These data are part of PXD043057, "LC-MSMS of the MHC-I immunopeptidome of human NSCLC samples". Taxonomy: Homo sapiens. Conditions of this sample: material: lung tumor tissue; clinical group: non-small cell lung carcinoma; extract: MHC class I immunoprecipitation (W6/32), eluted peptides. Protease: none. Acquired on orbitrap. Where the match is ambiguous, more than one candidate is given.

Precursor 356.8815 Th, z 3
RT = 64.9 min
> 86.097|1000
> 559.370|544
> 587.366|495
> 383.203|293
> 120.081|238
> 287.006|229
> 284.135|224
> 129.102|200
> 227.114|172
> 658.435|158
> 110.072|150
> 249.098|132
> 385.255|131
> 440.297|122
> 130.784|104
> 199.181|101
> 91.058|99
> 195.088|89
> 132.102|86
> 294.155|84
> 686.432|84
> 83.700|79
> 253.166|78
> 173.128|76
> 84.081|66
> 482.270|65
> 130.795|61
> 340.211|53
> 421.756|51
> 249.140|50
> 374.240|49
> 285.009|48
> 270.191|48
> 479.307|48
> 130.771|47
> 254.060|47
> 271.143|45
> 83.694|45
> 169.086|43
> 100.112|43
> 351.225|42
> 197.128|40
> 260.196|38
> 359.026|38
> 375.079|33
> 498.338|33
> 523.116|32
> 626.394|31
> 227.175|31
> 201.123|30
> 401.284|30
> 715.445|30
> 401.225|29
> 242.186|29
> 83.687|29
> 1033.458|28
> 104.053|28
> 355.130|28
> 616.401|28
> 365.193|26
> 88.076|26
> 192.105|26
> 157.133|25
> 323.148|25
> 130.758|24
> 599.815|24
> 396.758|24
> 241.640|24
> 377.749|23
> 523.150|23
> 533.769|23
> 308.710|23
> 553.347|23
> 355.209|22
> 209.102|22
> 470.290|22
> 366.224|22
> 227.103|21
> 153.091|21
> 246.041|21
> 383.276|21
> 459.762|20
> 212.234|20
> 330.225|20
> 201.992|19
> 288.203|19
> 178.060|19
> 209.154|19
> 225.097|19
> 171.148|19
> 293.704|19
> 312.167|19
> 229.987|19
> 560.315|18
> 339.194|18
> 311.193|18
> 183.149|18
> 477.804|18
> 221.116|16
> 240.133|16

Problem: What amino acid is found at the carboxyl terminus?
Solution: Alanine, A.

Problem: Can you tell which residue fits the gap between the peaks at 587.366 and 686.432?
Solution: The separation is 99.066, consistent with valine (V) at residue mass 99.068.

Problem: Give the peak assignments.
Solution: 86.097 Imm-L/I | 110.072 Imm-H | 120.081 Imm-F | 192.105 y(4)++ | 195.088 internal-GH | 209.102 y(2)-H2O | 227.114 y(2) | 241.640 y(5)++ | 253.166 b(2)-NH3 | 270.191 b(2) | 284.135 y(3) | 294.155 internal-VGH | 365.193 y(4)-H2O | 383.203 y(4) | 383.276 b(3) | 440.297 b(4) | 482.270 y(5) | 559.370 a(5) | 587.366 b(5) | 658.435 a(6) | 686.432 b(6)

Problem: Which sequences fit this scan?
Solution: LRIGFVVGHA
Assignment confidence: confident, 99%

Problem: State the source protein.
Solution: Solute carrier family 12 member 9 (SLC12A9, Q9BXP2), residues 58 to 67.